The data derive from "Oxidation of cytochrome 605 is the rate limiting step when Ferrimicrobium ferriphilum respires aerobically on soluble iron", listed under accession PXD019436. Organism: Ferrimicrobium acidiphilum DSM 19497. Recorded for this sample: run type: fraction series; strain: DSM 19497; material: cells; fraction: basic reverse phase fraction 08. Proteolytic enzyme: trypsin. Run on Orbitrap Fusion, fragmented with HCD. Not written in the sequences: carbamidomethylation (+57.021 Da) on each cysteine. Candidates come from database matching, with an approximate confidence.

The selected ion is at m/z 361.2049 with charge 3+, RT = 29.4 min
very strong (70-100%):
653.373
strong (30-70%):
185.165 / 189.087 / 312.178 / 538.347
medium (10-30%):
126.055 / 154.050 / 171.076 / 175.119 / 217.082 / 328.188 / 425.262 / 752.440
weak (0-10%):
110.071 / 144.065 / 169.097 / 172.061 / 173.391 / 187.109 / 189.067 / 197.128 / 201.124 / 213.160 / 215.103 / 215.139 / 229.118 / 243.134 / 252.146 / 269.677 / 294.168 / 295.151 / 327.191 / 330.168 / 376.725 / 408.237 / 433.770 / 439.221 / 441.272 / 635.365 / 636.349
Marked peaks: 653.373 (y5), 189.087 (a2), 538.347 (y4), 185.165 (internal-LV-CO), 312.178 (y2), 425.262 (y3), 752.440 (y6), 217.082 (b2), 175.119 (y1), 328.188 (internal-LVD), 376.725 (y6++), 327.191 (y5++), 215.139 (internal-EL-CO), 213.160 (internal-LV), 636.349 (y5-NH3), 295.151 (y2-NH3), 215.103 (internal-VD), 201.124 (internal-DL-CO), 269.677 (y4++), 110.071 (imm. H), 330.168 (b3), 294.168 (y2-H2O), 229.118 (internal-DL), 635.365 (y5-H2O), 243.134 (internal-EL), 187.109 (internal-VD-CO), 441.272 (internal-LVDL), 408.237 (y3-NH3)
Peptide candidates:
- SELVDLIHR [secure]
Formula: C47H80N14O15 | Theoretical neutral mass: 1080.5928 Da | Precursor error: +0.1 ppm | Matched intensity: 85% | Bonds covered: 7 of 8 | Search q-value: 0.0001 | Protein: Methylenetetrahydrofolate reductase (metF, A0A0D8FTE4) | Position in protein: 86-94 | Species: Ferrimicrobium acidiphilum | Neutral mass: 1080.593 Da